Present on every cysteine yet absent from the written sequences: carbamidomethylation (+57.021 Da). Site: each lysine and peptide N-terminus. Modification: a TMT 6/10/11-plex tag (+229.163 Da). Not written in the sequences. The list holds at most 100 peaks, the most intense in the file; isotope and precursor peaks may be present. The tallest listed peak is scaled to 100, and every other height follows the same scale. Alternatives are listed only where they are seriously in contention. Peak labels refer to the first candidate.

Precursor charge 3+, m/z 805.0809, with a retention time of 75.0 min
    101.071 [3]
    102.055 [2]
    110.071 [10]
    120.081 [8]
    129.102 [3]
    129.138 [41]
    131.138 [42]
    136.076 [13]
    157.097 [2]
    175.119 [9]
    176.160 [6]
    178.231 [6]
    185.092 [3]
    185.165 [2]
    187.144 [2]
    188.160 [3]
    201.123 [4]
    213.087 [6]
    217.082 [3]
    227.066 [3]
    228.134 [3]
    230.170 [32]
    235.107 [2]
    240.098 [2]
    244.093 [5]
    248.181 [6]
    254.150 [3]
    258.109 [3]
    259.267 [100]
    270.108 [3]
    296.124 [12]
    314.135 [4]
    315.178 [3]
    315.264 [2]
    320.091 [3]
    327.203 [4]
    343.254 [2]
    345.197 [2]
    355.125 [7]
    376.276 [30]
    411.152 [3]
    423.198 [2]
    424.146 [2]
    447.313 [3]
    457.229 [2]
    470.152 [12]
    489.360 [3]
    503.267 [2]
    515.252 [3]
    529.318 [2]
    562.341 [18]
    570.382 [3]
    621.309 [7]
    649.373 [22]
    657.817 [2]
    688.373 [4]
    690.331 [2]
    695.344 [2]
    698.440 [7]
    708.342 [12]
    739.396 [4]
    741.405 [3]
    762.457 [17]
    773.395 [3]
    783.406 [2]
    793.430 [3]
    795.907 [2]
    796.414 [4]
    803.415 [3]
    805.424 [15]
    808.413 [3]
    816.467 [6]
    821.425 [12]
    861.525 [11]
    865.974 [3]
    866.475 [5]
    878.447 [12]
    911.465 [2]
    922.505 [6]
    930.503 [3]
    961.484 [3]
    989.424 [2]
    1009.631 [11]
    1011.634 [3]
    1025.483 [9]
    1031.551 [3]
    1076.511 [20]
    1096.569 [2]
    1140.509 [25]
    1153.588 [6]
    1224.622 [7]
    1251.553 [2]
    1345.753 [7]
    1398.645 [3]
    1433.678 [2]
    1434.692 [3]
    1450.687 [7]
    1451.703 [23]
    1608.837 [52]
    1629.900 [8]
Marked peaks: 376.276 -> y1+, 562.341 -> y3+, 649.373 -> y4+, 762.457 -> y5+, 861.525 -> y6+, 961.484 -> y16++, 345.197 -> b1+, 621.309 -> b3+, 708.342 -> b4+, 821.425 -> b5+, 878.447 -> b6+, 1025.483 -> b7+, 1140.509 -> b8+, 690.331 -> b4-H2O+, 803.415 -> b5-H2O+, 1076.511 -> b8-CH4SO+, 793.430 -> a5+, 296.124 -> internal-PDT-H2O, 314.135 -> internal-PDT, 320.091 -> internal-GM[+15.9949]D, 102.055 -> imm(E), 120.081 -> imm(F), 230.170 -> tag ion, 129.138 -> reporter ion, 131.138 -> reporter ion
Plausible peptides: {"DFESLGM[+15.9949]DPDTVVLSGEK": "very high, 99%"}
PTMs: oxidation on M7 | Formula: C99[13C]8H171N21[15N]2O37S | Calculated mass: 2412.2136 Da | Explained intensity: 42% | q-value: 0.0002 | Source protein: Protein translocase subunit SecDF (secDF, O32047) | Protein positions: 504-521

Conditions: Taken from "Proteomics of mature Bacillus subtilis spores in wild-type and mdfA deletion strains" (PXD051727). The origin of the sample is Bacillus subtilis PY79. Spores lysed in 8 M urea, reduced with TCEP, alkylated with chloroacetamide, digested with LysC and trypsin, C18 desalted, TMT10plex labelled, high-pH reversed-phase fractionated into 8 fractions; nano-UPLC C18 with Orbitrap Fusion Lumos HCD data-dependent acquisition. Recorded for this sample: strain: PY79; material: mature spores; extract: high pH reversed-phase peptide fraction; fraction: 2. For digestion, trypsin was used.